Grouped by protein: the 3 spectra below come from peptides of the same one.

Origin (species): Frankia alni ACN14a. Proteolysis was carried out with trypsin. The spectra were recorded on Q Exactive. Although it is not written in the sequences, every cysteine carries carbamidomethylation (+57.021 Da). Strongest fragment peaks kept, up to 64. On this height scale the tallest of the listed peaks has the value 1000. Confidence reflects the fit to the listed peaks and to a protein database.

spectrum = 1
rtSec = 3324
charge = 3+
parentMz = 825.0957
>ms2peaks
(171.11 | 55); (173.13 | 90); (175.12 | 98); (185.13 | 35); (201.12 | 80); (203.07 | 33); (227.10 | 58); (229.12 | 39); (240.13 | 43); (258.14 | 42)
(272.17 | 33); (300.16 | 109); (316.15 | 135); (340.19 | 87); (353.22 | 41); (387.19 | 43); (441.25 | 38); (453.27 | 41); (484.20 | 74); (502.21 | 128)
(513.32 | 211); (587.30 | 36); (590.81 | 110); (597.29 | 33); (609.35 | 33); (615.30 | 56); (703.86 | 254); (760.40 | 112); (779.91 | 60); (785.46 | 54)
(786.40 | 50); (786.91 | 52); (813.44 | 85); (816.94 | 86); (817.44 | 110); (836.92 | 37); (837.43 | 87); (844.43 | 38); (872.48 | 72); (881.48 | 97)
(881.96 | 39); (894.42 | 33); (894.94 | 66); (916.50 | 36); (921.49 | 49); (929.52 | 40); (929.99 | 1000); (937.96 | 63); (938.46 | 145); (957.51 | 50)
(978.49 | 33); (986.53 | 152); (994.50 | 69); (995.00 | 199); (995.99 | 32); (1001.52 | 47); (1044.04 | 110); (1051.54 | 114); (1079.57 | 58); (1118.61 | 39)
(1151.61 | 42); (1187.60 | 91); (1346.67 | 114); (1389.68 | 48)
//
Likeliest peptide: SDLADLPELLPEPSDRPDAGLPR
Posterior probability: 0.90
Peaks accounted for:
- 175.12: y1+
- 513.32: y5+
- 441.25: y8++
- 590.81: y11++
- 703.86: y13++
- 760.40: y14++
- 816.94: y15++
- 929.99: y17++
- 986.53: y18++
- 1044.04: y19++
- 1079.57: y20++
- 203.07: b2+
- 316.15: b3+
- 387.19: b4+
- 502.21: b5+
- 615.30: b6+
- 1389.68: y13-NH3+
- 484.20: b5-H2O+
- 597.29: b6-H2O+
- 587.30: a6+
- 171.11: int(GL)
- 185.13: int(LA)
- 201.12: int(DL-CO)
- 227.10: int(PE)
- 229.12: int(DL)
- 300.16: int(DLA)
- 340.19: int(LPE)
- 453.27: int(LPEL)
- 817.44: y15++ isotope

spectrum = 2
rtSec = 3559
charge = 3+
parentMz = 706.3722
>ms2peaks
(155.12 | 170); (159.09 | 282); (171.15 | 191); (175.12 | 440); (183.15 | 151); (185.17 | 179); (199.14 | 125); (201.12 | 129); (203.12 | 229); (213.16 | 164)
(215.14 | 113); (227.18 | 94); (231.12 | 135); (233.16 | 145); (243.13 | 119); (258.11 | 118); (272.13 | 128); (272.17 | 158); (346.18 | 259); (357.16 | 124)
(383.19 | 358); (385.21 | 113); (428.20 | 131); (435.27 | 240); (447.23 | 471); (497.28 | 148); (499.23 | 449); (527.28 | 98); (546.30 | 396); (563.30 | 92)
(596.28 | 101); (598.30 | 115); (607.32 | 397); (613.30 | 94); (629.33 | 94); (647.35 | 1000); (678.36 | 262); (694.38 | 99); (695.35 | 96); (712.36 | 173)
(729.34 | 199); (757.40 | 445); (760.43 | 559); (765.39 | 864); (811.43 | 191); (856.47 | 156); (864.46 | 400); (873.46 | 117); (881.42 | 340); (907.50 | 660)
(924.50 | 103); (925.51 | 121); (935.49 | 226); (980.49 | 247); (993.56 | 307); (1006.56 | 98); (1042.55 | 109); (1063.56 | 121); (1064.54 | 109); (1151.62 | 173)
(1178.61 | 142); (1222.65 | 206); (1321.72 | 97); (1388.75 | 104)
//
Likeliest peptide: VMPMGAAAPLGDVFITVTGNR
Posterior probability: 0.90
Peaks accounted for:
- 175.12: y1+
- 346.18: y3+
- 447.23: y4+
- 546.30: y5+
- 647.35: y6+
- 760.43: y7+
- 907.50: y8+
- 1006.56: y9+
- 1178.61: y11+
- 1388.75: y13+
- 231.12: b2+
- 729.34: b8+
- 757.40: y15-NH3++
- 935.49: y19-NH3++
- 203.12: a2+
- 272.13: int(GDV)
- 383.19: int(PLGD)
- 385.21: int(LGDV)
- 428.20: int(PMGAA)
- 499.23: int(PMGAAA)
- 629.33: int(PLGDVF)
Apparently also in the isolation window: VVNAAGEAVLEQAVSAGDIFR (3+, m/z 706.04): b2+ 199.14, y3+ 435.27, y5+ 607.32, y6+ 678.36, b8+ 712.36, y7+ 765.39, b9+ 811.43, y8+ 864.46

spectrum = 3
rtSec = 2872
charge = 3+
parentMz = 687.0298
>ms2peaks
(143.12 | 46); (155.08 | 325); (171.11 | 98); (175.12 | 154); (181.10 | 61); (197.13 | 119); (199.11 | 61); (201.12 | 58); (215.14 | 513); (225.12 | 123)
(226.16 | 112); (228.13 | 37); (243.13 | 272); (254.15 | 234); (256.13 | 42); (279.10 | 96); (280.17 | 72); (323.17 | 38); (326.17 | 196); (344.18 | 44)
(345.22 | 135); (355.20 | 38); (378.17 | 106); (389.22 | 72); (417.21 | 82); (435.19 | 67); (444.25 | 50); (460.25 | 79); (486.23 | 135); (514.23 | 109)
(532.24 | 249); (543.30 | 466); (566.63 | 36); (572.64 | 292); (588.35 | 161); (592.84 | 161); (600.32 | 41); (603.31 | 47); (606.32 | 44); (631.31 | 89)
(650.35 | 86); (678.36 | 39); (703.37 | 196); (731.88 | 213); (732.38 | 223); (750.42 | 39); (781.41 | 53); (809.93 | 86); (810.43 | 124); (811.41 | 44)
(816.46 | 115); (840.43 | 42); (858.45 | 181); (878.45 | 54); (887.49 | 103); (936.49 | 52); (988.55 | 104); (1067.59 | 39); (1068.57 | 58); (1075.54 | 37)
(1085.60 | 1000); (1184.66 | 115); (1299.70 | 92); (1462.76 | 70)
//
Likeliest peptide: ELTPGVYDVPTAIDKDVAR
Posterior probability: 0.99
Peaks accounted for:
- 175.12: y1+
- 345.22: y3+
- 460.25: y4+
- 588.35: y5+
- 703.37: y6+
- 816.46: y7+
- 887.49: y8+
- 444.25: y8++
- 988.55: y9+
- 1085.60: y10+
- 543.30: y10++
- 1184.66: y11+
- 592.84: y11++
- 1299.70: y12+
- 650.35: y12++
- 1462.76: y13+
- 731.88: y13++
- 781.41: y14++
- 809.93: y15++
- 858.45: y16++
- 572.64: y16+++
- 606.32: y17+++
- 243.13: b2+
- 344.18: b3+
- 1067.59: y10-H2O+
- 1068.57: y10-NH3+
- 225.12: b2-H2O+
- 326.17: b3-H2O+
- 215.14: a2+
- 143.12: int(VA-CO)
- 155.08: int(PG)
- 171.11: int(VA)
- 181.10: int(TP-H2O)
- 197.13: int(VP)
- 199.11: int(TP)
- 254.15: int(PGV)
- 256.13: int(TPG)
- 279.10: int(YD)
- 355.20: int(TPGV)
- 378.17: int(VYD)
- 417.21: int(PGVY)
- 435.19: int(GVYD)
- 532.24: int(PGVYD)
- 631.31: int(PGVYDV)
- 732.38: y13++ isotope
- 810.43: y15++ isotope

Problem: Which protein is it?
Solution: Adenosylhomocysteinase (ahcY, Q0RR77).

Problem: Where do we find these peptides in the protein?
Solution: SDLADLPELLPEPSDRPDAGLPR (2-24), VMPMGAAAPLGDVFITVTGNR (275-295), ELTPGVYDVPTAIDKDVAR (395-413).

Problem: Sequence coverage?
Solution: Sequence coverage is 14% (63 of 441 residues).